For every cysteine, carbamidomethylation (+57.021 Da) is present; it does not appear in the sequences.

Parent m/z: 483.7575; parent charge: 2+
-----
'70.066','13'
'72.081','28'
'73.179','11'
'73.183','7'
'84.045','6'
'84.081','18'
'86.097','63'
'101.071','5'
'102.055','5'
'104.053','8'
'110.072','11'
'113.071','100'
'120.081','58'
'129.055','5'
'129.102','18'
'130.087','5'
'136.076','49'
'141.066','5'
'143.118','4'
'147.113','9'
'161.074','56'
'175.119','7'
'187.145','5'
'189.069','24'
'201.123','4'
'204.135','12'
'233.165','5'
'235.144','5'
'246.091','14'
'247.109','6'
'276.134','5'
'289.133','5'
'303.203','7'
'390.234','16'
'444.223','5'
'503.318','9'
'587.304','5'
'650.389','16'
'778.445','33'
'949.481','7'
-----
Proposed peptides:
#1 GMGAFLSVGK 0.99
Modified residues: none
Elemental formula: C43H71N11O12S
Error: +0.0 ppm
Share of listed intensity explained: 60%
Bond coverage: 8 of 9
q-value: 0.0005
Protein: Cytosol aminopeptidase (NEMVEDRAFT_v1g247890, A7SX56)
Position in protein: 258-267
Taxon: Nematostella vectensis
Residues the ladder does not order: G1-M2
Matched peaks: [(72.081, "imm. V"), (84.081, "imm. K-17"), (86.097, "imm. L/I"), (104.053, "imm. M"), (120.081, "imm. F"), (129.102, "y1-18"), (130.087, "y1-17"), (147.113, "y1"), (161.074, "a2"), (189.069, "b2"), (201.123, "internal LS"), (204.135, "y2"), (246.091, "b3"), (276.134, "internal GAF"), (303.203, "y3"), (390.234, "y4"), (503.318, "y5"), (650.389, "y6"), (778.445, "y8")]

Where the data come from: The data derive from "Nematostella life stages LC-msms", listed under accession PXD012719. The biological source of the sample is Nematostella vectensis. Protease for the digest: trypsin. Source instrument: Q Exactive. Peaks come from MaxQuant's processed lists, in which most multiply charged fragments are given as 1+.